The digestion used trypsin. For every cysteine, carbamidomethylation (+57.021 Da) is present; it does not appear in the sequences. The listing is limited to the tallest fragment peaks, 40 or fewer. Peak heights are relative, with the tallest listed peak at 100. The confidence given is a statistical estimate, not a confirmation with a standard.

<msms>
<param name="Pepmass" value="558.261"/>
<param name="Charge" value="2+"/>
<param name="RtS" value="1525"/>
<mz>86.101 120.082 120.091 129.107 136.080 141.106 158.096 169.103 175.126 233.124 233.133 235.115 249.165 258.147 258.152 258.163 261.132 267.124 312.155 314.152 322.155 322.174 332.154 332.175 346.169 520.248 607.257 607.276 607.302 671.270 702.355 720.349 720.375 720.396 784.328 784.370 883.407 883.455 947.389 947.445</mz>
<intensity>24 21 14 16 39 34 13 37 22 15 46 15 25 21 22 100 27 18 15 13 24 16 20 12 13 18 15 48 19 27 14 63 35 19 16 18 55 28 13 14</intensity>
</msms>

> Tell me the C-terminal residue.
Arginine, R.

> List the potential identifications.
APYLSFDM(+15.99)R
Chance of being right: 0.99
Other contenders: nothing close

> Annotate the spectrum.
- immonium F, 120.08
- a2, 141.11
- y1-17, 158.10
- b2, 169.10
- y1, 175.13
- b3-18, 314.15
- y2, 322.16
- b3, 332.15
- y4-64, 520.25
- y5, 671.27
- y6-64, 720.38
- y6, 784.37
- y7, 947.45

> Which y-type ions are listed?
y1, y2, y5, y6 and y7.

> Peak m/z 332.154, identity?
The identity of the m/z 332.154 peak is b3: the first 3 residues (APY), charge 1+.

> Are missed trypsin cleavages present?
Count: 0.

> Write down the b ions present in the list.
b2 and b3.